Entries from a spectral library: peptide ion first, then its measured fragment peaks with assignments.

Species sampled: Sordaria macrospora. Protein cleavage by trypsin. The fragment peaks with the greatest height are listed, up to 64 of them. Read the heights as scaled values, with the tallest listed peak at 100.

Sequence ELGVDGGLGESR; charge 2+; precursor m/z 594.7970
84.045 | 10.8 E-H2O immonium / 84.081 | 23.6 / 86.097 | 83.8 L/I immonium / 91.058 | 3.8 /
101.071 | 10.2 / 102.055 | 17.6 a(1) / 110.071 | 3.9 / 120.081 | 20.6 /
126.476 | 4.0 / 129.102 | 81.6 internal GV-CO / 130.087 | 5.4 / 136.076 | 7.4 /
141.066 | 4.1 / 147.113 | 12.9 / 155.082 | 7.9 / 157.097 | 9.3 internal GV /
173.092 | 11.4 / 175.120 | 16.2 y(1) / 183.149 | 3.7 / 186.087 | 13.9 /
187.144 | 73.9 / 197.128 | 18.0 / 201.088 | 8.8 / 215.139 | 83.9 a(2) /
225.123 | 27.7 b(2)-H2O / 234.146 | 6.6 / 243.134 | 17.9 b(2) / 254.150 | 13.5 /
260.196 | 3.3 / 262.152 | 25.4 y(2) / 272.124 | 10.3 internal GVD / 282.145 | 5.4 b(3)-H2O /
299.062 | 3.3 / 300.153 | 16.8 b(3) / 301.785 | 6.6 / 317.175 | 5.4 /
353.217 | 31.3 / 355.069 | 10.0 / 357.068 | 20.0 / 371.229 | 3.8 /
381.211 | 4.1 b(4)-H2O / 448.216 | 31.0 y(4) / 450.243 | 3.5 / 478.215 | 3.7 /
561.299 | 5.3 y(5) / 618.318 | 10.4 y(6) / 650.262 | 28.1 / 675.341 | 66.1 y(7) /
686.392 | 3.4 / 758.408 | 5.0 / 763.344 | 13.9 / 772.357 | 7.4 y(8)-H2O /
789.399 | 3.6 / 790.370 | 100.0 y(8) / 801.362 | 3.3 / 890.436 | 5.8 /
891.356 | 3.9 / 909.380 | 3.7 / 946.448 | 15.1 y(10) / 947.459 | 62.9 /
948.480 | 10.3 / 975.484 | 36.1 / 1022.451 | 3.8 / 1061.567 | 3.9
Confidence: firm, 99%

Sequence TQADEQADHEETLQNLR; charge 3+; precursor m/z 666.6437
175.119 | 7.5 y(1) / 178.049 | 2.6 / 187.071 | 2.3 internal AD / 195.076 | 18.4 /
202.119 | 2.9 a(2) / 212.103 | 5.6 b(2)-H2O / 213.087 | 2.8 b(2)-NH3 / 230.082 | 6.2 /
230.113 | 37.1 b(2) / 240.098 | 2.5 internal EQ-H2O / 245.078 | 3.0 internal DE / 258.108 | 2.5 internal EQ /
301.150 | 4.0 b(3) / 301.805 | 3.6 / 311.104 | 3.4 / 359.030 | 2.4 /
402.246 | 6.4 y(3) / 444.171 | 4.3 internal QADE / 530.307 | 13.1 y(4) / 548.244 | 5.8 /
570.294 | 11.7 y(9)++ / 626.956 | 7.9 / 627.810 | 3.8 y(10)++ / 630.232 | 2.5 /
643.387 | 9.6 y(5) / 647.313 | 4.3 / 654.319 | 3.1 y(11)-H2O++ / 663.325 | 9.9 y(11)++ /
718.351 | 6.2 y(12)-H2O++ / 718.843 | 9.4 y(12)-NH3++ / 727.355 | 7.0 y(12)++ / 730.343 | 2.4 /
739.302 | 2.6 / 744.435 | 17.4 y(6) / 767.294 | 4.2 / 774.361 | 3.3 /
782.871 | 14.1 y(13)-H2O++ / 791.879 | 18.7 y(13)++ / 794.344 | 4.2 / 840.386 | 3.1 y(14)-H2O++ /
840.876 | 3.8 y(14)-NH3++ / 849.390 | 31.0 y(14)++ / 851.308 | 3.3 / 873.479 | 27.1 y(7) /
884.909 | 100.0 y(15)++ / 896.335 | 5.0 / 931.427 | 2.6 / 940.425 | 17.9 y(16)-NH3++ /
940.915 | 3.4 / 958.480 | 5.0 / 984.515 | 2.4 y(8)-H2O / 1002.521 | 30.7 y(8) /
1022.473 | 6.0 / 1025.377 | 3.8 / 1126.421 | 2.3 / 1139.581 | 20.6 y(9) /
1140.568 | 3.1 / 1254.614 | 19.6 y(10) / 1325.641 | 14.5 y(11) / 1707.753 | 3.3 /
1733.788 | 2.7 / 1750.784 | 25.0 y(15)-H2O / 1918.831 | 9.5 / 1944.875 | 4.6
Confidence: firm, 99%

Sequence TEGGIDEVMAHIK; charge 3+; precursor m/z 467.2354
101.070 | 6.0 / 102.055 | 23.0 E immonium / 104.053 | 11.1 M immonium / 110.071 | 17.4 H immonium /
129.102 | 5.6 y(1)-H2O / 130.086 | 8.7 y(1)-NH3 / 140.070 | 29.8 / 143.118 | 13.6 /
147.113 | 11.2 y(1) / 168.066 | 23.5 / 170.044 | 4.5 / 185.092 | 15.3 /
197.066 | 5.3 / 200.140 | 4.6 / 201.124 | 2.9 internal ID-CO / 203.103 | 85.9 a(2) /
209.103 | 12.7 internal AH / 213.087 | 4.3 b(2)-H2O / 217.082 | 4.8 internal DE-CO / 223.155 | 9.8 internal HI-CO /
228.134 | 10.4 internal GGI / 229.119 | 9.7 internal ID / 231.097 | 35.4 b(2) / 245.077 | 18.3 internal DE /
251.150 | 17.0 internal HI / 260.198 | 16.6 y(2) / 286.140 | 4.7 internal GID / 300.171 | 3.5 y(5)++ /
301.794 | 3.2 / 311.172 | 10.3 / 322.188 | 14.9 internal AHI / 340.144 | 42.9 internal MAH /
343.161 | 16.7 internal GGID / 344.144 | 4.5 internal DEV / 359.120 | 4.8 / 373.135 | 3.6 /
397.256 | 26.4 y(3) / 405.222 | 6.1 y(7)-H2O++ / 411.218 | 5.7 / 425.232 | 6.7 /
430.230 | 4.9 / 439.213 | 13.0 internal VMAH / 453.226 | 14.3 internal MAHI / 454.195 | 6.8 /
471.739 | 3.6 y(8)++ / 472.206 | 3.1 / 524.295 | 3.0 / 540.259 | 3.5 /
552.293 | 10.7 / 555.240 | 9.1 b(6)-H2O / 573.253 | 9.2 b(6) / 599.333 | 100.0 y(5) /
681.341 | 4.1 / 683.279 | 20.3 / 689.277 | 8.9 / 698.400 | 47.5 y(6) /
702.295 | 6.0 b(7) / 796.363 | 12.3 / 809.430 | 7.2 y(7)-H2O / 827.449 | 27.8 y(7) /
910.401 | 3.7 / 924.465 | 5.2 y(8)-H2O / 942.468 | 72.7 y(8) / 1023.483 | 3.1
Confidence: firm, 99%

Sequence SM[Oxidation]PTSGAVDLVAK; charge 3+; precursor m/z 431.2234
101.069 | 8.2 / 102.055 | 5.7 / 120.081 | 31.3 / 129.102 | 36.3 y(1)-H2O /
130.050 | 9.8 / 130.086 | 13.5 y(1)-NH3 / 136.040 | 6.7 / 136.076 | 29.5 /
143.118 | 10.5 internal AV-CO / 147.113 | 31.8 y(1) / 154.050 | 21.3 / 159.091 | 10.1 /
170.060 | 14.1 / 171.112 | 16.4 internal AV / 173.128 | 5.7 / 175.119 | 14.7 /
180.102 | 15.9 / 197.129 | 6.3 / 199.107 | 15.3 internal PT / 199.180 | 7.5 /
200.038 | 6.9 / 200.140 | 9.7 y(2)-H2O / 201.123 | 28.5 y(2)-NH3 / 207.112 | 24.5 /
215.103 | 9.4 internal VD / 218.149 | 50.7 y(2) / 229.118 | 25.7 internal DL / 235.075 | 19.7 b(2) /
235.107 | 8.9 / 251.150 | 6.8 / 268.128 | 9.3 b(3)-CH4SO / 286.140 | 8.3 internal PTS /
314.194 | 45.6 / 317.218 | 29.8 y(3) / 325.151 | 6.0 / 328.186 | 33.7 internal VDL /
343.159 | 9.3 internal PTSG / 361.026 | 6.2 / 396.187 | 5.6 / 399.220 | 9.8 internal AVDL /
401.286 | 14.4 / 413.077 | 14.2 / 414.196 | 10.7 internal PTSGA / 513.229 | 8.8 b(6)-CH4SO /
530.327 | 16.1 / 541.206 | 8.5 / 545.327 | 100.0 y(5) / 559.217 | 13.1 b(6)-H2O /
564.333 | 8.7 / 566.257 | 7.7 / 570.336 | 6.1 / 577.224 | 13.8 b(6) /
583.195 | 6.3 / 584.267 | 11.3 b(7)-CH4SO / 612.243 | 7.7 / 627.383 | 50.1 /
628.289 | 7.4 / 630.254 | 17.3 b(7)-H2O / 632.318 | 15.4 / 635.284 | 8.2 /
644.397 | 34.4 y(6) / 648.264 | 17.9 b(7) / 705.406 | 7.2 / 748.365 | 7.7
Confidence: firm, 99%